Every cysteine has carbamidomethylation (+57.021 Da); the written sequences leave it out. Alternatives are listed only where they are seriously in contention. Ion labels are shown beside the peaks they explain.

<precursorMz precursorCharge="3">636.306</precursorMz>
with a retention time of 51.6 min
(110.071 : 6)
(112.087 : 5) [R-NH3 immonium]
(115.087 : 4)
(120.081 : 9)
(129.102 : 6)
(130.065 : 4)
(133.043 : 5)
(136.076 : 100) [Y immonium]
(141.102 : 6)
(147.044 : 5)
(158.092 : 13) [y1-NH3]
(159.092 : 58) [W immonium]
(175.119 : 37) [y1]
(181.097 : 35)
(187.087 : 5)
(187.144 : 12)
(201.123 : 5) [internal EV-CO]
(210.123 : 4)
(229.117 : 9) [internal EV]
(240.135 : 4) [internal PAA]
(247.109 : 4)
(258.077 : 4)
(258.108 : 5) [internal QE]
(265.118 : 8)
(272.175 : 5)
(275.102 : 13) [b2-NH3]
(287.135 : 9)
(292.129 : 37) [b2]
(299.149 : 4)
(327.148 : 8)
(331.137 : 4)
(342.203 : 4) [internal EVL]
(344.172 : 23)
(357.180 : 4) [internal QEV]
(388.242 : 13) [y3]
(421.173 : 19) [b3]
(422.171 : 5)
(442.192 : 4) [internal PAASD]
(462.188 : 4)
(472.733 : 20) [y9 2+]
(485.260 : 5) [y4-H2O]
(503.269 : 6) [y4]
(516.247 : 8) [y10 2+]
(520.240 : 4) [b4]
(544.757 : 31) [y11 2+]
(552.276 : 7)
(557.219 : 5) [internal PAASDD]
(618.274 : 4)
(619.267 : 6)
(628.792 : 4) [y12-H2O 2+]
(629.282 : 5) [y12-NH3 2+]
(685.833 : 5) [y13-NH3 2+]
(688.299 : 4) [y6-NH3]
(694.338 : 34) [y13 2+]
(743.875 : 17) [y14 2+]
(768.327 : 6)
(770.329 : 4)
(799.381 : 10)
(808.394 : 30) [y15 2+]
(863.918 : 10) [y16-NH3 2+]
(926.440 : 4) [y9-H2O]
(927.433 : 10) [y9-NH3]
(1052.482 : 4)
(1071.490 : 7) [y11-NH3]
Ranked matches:
* YQEVLWGSPAASDDGRR (prob. 99%)
Intensity explained: 71%
Cleavages seen: 9 of 16
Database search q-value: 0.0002
Protein: Inter-alpha-trypsin inhibitor heavy chain H4 (ITIH4, Q14624)
Residues: 879-895
Species: Homo sapiens
Cleavage: one end was not made by the enzyme

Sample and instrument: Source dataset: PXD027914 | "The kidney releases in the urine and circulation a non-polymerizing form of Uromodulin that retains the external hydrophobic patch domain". Source organism: Homo sapiens. The digest was prepared with trypsin. Method used for fragmentation: HCD.